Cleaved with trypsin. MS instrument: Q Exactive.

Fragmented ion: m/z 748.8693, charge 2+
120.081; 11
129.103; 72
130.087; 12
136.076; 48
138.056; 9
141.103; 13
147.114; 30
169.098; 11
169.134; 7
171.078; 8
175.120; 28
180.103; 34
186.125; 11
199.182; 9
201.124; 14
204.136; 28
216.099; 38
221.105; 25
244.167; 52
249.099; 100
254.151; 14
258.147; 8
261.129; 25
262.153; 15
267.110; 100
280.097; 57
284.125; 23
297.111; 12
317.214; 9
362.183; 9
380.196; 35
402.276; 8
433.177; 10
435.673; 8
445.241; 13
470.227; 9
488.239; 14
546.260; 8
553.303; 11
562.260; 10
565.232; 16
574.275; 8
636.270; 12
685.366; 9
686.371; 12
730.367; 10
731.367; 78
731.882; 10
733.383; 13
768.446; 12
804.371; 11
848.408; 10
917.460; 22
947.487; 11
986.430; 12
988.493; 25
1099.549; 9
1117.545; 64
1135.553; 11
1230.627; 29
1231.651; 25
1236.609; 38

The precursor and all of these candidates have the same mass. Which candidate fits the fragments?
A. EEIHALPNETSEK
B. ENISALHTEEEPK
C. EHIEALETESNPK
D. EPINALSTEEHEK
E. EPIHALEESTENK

C

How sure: confident, 99%
Peak assignments:
b2-H2O: 249.10
b2: 267.11
y1-H2O: 129.10
y10: 1117.55
y2: 244.17
b3: 380.20
y1: 147.11
y11: 1230.63
y9: 988.49
y8: 917.46
y4: 445.24
y1-NH3: 130.09
y7: 804.37
b5-H2O: 562.26
b3-H2O: 362.18
y5: 574.28